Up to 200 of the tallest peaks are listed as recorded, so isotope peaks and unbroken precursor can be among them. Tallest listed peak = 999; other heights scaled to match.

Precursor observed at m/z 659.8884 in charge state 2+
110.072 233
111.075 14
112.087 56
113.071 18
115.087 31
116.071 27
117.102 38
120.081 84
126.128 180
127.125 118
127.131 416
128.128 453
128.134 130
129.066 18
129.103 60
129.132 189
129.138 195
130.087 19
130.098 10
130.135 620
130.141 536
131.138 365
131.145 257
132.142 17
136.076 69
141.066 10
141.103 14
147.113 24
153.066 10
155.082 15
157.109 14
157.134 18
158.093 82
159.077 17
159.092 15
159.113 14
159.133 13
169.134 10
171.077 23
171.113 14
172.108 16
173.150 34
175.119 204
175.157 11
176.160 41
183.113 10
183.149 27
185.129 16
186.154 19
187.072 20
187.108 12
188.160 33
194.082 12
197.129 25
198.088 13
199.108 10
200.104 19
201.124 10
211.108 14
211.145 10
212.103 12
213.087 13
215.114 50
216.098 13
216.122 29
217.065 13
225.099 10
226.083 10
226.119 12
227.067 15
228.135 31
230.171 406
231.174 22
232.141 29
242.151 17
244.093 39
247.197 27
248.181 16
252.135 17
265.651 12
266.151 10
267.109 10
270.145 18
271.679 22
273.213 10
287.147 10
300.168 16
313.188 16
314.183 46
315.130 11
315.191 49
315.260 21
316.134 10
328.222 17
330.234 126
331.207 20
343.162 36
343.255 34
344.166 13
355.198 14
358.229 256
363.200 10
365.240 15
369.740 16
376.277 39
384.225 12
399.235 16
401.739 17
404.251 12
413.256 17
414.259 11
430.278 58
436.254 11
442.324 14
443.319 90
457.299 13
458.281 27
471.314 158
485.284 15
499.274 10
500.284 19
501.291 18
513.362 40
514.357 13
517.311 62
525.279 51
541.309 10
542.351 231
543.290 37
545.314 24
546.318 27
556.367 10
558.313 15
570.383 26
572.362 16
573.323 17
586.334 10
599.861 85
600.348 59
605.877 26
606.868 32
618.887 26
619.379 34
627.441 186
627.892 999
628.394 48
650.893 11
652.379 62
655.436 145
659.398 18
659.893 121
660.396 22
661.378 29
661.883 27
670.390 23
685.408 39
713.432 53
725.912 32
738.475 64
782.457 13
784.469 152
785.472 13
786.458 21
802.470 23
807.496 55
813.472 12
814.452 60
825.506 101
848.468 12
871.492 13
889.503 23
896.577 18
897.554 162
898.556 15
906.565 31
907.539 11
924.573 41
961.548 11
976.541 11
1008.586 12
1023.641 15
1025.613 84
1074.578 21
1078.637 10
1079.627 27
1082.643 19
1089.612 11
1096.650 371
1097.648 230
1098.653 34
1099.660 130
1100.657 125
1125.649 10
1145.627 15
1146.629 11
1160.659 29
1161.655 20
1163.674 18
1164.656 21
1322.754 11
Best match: [TMT6plex]-QIAIM[Oxidation]SVVGR (confidence 99%)
PTMs: a TMT 6/10/11-plex tag on the N-terminus and oxidation on M5 | Elemental formula: C54[13C]4H104N15[15N]O16S | Intensity explained: 65% | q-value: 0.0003 | Protein: Mitochondrial import receptor subunit TOM40 homolog 1 (Tom40, Q9U4L6) | Protein positions: 227-236 | Species: Drosophila melanogaster | Order not shown by the fragments: none
Peak annotations: 627.892: p-CH4SO++, 130.135: tag reporter, 130.141: tag reporter, 128.128: tag reporter, 127.131: tag reporter, 230.171: intact tag, 131.138: tag reporter, 131.145: tag reporter, 358.229: b1, 542.351: b3, 175.119: y1, 129.138: tag reporter, 129.132: tag reporter, 627.441: a4, 126.128: tag reporter, 897.554: y9-CH4SO, 471.314: b2, 784.469: y8-CH4SO, 655.436: b4, 128.134: tag reporter, 330.234: a1, 659.893: p++, 127.125: tag reporter, 825.506: b6-CH4SO, 443.319: a2, 158.093: y1-NH3, 738.475: b5-CH4SO, 517.311: y5, 600.348: y6-CH4SO, 430.278: y4, 112.087: immonium R-NH3, 713.432: y7-CH4SO, 215.114: y2-NH3, 628.394: p-CH4SO++ iso1, 314.183: y3-NH3, 924.573: b7-CH4SO, 232.141: y2, 802.470: b5, 889.503: b6, 231.174: intact tag iso1, 660.396: p++ iso1, 331.207: y3, 500.284: y5-NH3, 413.256: y4-NH3, 132.142: tag reporter iso1, 898.556: y9-CH4SO iso1, 1023.641: b8-CH4SO, 157.109: y1-H2O, 785.472: y8-CH4SO iso1, 514.357: a3, 871.492: b6-H2O, 848.468: y8, 961.548: y9

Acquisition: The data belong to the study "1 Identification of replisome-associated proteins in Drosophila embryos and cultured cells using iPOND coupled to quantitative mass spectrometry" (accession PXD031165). Species sampled: Drosophila melanogaster. Sample details: extract: iPOND streptavidin pull-down of EdU-labelled nascent chromatin; multiplexed conditions: EdU pulse and thymidine chase replicates. For digestion, trypsin was used. Fragmentation technique: HCD.